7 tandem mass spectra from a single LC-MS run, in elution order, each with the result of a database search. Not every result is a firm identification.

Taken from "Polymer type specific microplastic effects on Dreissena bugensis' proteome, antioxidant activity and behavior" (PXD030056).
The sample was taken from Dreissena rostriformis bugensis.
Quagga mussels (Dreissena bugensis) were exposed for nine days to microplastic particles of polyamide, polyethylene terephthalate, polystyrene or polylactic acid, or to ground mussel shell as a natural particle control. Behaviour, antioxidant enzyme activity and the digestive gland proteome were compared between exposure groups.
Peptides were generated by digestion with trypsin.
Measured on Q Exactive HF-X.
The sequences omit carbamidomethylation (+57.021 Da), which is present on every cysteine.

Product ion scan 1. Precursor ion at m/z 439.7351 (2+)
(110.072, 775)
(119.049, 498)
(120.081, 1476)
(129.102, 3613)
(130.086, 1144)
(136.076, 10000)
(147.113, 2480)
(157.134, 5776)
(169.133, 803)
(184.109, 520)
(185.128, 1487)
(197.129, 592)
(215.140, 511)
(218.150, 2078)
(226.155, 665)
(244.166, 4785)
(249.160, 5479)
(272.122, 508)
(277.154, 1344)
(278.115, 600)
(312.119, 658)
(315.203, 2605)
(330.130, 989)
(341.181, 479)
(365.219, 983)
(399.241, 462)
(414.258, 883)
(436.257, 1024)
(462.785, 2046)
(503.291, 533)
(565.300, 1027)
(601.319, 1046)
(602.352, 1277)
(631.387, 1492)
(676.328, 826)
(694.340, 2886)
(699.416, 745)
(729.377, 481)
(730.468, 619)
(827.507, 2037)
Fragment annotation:
157.134 → a2+
129.102 → y1-H2O+
694.340 → y6+
147.113 → y1+
218.150 → y2+
185.128 → b2+
120.081 → imm. F
130.086 → y1-NH3+
565.300 → y5+
436.257 → y4+
330.130 → internal EEA
365.219 → y3+
676.328 → y6-H2O+
312.119 → internal EEA-H2O
Call: ALEEAFAK
Estimated probability: 98%
Close rivals: -
Mods: none; Calculated mass: 877.4545 Da; Precursor error: +1.3 ppm; Matched intensity: 39%; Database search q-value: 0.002; Stretches of unproven order: A1-L2

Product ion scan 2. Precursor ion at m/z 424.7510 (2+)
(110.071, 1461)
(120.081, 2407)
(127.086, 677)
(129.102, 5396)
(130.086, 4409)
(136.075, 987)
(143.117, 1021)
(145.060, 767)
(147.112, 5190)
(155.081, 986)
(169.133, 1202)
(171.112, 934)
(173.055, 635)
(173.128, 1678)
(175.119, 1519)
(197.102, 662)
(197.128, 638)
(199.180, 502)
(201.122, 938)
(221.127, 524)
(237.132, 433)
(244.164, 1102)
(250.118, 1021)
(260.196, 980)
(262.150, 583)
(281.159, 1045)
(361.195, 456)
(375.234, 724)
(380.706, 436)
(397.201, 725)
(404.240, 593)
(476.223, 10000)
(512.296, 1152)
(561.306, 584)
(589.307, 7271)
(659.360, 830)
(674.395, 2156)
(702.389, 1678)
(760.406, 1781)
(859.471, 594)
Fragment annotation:
476.223 → b4+
589.307 → b5+
129.102 → y1-H2O+
147.112 → y1+
130.086 → y1-NH3+
120.081 → imm. F
674.395 → a6+
702.389 → b6+
260.196 → y2+
145.060 → a2+
173.055 → b2+
Call: GDRFLLK
Estimated probability: 60%
Close rivals: GRFDLLK [5%]
Probably co-isolated: DGSGPVTFHVTR, charge 3, m/z 424.88; its peaks: y1+ 175.119, y3+ 375.234, y5+ 659.360, y6+ 760.406, y7+ 859.471

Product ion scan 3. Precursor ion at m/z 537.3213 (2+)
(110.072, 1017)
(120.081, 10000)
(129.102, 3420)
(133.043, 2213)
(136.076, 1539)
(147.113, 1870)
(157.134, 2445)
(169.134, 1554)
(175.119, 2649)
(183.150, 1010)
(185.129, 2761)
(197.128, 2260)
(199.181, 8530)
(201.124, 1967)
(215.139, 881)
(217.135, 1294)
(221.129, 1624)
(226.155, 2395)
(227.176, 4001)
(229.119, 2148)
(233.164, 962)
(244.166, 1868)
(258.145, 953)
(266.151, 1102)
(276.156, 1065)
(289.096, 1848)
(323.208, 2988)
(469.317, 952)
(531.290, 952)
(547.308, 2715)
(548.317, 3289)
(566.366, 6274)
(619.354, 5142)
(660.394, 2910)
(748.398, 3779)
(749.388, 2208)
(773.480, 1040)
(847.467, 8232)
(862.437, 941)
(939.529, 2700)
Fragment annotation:
199.181 → a2+
847.467 → y7+
619.354 → y5+
227.176 → b2+
748.398 → y6+
548.317 → y4+
175.119 → y1+
136.076 → imm. Y
266.151 → y4-NH3++
531.290 → y4-NH3+
Call: LIVEAPYIR
Estimated probability: 95%
Close rivals: -
Mods: none; Calculated mass: 1072.6281 Da; Precursor error: -0.0 ppm; Matched intensity: 36%; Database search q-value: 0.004; Stretches of unproven order: P6-I8

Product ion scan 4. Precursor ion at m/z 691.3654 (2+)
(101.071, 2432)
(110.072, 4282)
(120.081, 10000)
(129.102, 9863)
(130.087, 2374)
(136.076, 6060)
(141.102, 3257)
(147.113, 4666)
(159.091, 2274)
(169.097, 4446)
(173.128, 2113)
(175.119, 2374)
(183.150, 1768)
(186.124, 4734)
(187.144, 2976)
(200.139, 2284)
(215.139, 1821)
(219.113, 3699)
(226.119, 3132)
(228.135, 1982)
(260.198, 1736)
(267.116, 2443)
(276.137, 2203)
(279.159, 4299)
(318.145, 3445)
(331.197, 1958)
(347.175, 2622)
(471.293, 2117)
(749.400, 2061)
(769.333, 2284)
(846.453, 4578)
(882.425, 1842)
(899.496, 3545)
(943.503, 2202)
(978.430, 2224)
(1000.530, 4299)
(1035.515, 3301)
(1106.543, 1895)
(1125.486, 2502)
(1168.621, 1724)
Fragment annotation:
120.081 → imm. F
129.102 → y1-H2O+
186.124 → a2+
147.113 → y1+
846.453 → y8+
1000.530 → y10+
226.119 → internal PAG
130.087 → y1-NH3+
943.503 → y9+
749.400 → y7+
1168.621 → y12+
Call: NVPAGPPPMAGFVK
Estimated probability: 90%
Close rivals: -
Mods: none; Calculated mass: 1380.7224 Da; Precursor error: -4.4 ppm; Matched intensity: 38%; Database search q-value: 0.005; Stretches of unproven order: N1-V2, P3-A4, P8-V13

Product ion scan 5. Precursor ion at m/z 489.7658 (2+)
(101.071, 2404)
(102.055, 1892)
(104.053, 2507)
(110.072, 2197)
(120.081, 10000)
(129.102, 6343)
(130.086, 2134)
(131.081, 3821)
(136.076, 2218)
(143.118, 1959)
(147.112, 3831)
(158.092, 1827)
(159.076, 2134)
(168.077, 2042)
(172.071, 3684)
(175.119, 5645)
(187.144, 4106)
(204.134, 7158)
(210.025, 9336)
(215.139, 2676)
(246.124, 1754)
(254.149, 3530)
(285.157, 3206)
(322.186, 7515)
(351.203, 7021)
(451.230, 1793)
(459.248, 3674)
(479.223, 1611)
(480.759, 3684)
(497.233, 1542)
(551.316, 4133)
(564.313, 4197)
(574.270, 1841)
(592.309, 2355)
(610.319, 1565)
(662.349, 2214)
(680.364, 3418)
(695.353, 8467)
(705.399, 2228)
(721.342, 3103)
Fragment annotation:
120.081 → imm. F
204.134 → y2+
351.203 → y3+
129.102 → y1-H2O+
551.316 → y5+
147.112 → y1+
480.759 → parent-H2O++
680.364 → y6+
101.071 → a1+
662.349 → y6-H2O+
130.086 → y1-NH3+
168.077 → b2-H2O+
102.055 → imm. E
158.092 → a2+
610.319 → b6-H2O+
497.233 → b5-H2O+
Call: QGIESLFGK
Estimated probability: 95%
Close rivals: -
Mods: none; Calculated mass: 977.5182 Da; Precursor error: -1.2 ppm; Matched intensity: 42%; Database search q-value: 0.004; Stretches of unproven order: Q1-I3, S5-L6

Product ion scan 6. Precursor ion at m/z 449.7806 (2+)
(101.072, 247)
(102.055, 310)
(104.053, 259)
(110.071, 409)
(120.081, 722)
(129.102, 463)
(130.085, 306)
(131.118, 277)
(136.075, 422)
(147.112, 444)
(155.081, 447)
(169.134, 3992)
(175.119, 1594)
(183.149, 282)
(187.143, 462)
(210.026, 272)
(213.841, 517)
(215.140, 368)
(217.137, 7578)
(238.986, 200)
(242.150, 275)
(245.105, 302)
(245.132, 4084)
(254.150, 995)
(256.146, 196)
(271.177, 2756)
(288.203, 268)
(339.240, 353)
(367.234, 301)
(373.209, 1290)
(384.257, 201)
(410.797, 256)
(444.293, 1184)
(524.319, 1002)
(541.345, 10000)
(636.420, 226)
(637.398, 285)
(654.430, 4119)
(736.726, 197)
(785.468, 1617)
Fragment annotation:
541.345 → y5+
217.137 → a2+
654.430 → y6+
245.132 → b2+
271.177 → y5++
785.468 → y7+
175.119 → y1+
444.293 → y4+
524.319 → y5-NH3+
254.150 → internal PGV
155.081 → internal PG
367.234 → internal LPGV
637.398 → y6-NH3+
288.203 → y2+
104.053 → imm. M
Call: IMLPGVLR
Estimated probability: 95%
Close rivals: -
Mods: none; Calculated mass: 897.5470 Da; Precursor error: -0.4 ppm; Matched intensity: 74%; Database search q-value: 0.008; Stretches of unproven order: G5-V6

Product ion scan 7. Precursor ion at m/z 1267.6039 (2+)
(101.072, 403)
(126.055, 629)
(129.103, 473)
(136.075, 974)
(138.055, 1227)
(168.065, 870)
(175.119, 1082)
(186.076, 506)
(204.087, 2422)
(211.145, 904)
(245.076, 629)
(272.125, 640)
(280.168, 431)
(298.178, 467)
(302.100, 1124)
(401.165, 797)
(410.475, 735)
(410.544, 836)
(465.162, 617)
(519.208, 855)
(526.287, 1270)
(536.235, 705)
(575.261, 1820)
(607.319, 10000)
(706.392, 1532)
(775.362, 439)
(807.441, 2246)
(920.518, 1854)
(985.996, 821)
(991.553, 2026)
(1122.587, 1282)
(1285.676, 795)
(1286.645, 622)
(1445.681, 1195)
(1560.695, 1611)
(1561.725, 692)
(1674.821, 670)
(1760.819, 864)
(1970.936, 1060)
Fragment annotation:
607.319 → y5+
807.441 → y7+
991.553 → y9+
920.518 → y8+
1560.695 → y13+
706.392 → y6+
1122.587 → y10+
1445.681 → y12+
302.100 → internal GDE
175.119 → y1+
136.075 → imm. Y
1760.819 → y15+
401.165 → b4+
1285.676 → y11+
272.125 → b3+
245.076 → internal DE
129.103 → a2+
Call: VGDEFP[+15.9949]LSLDCYMALTVPYATR
Estimated probability: 98%
Close rivals: -
Mods: oxidation on P6; Calculated mass: 2533.1869 Da; Precursor error: +2.5 ppm; Matched intensity: 61%; Stretches of unproven order: V1-D3, F5-L7, S8-L9, P18-T21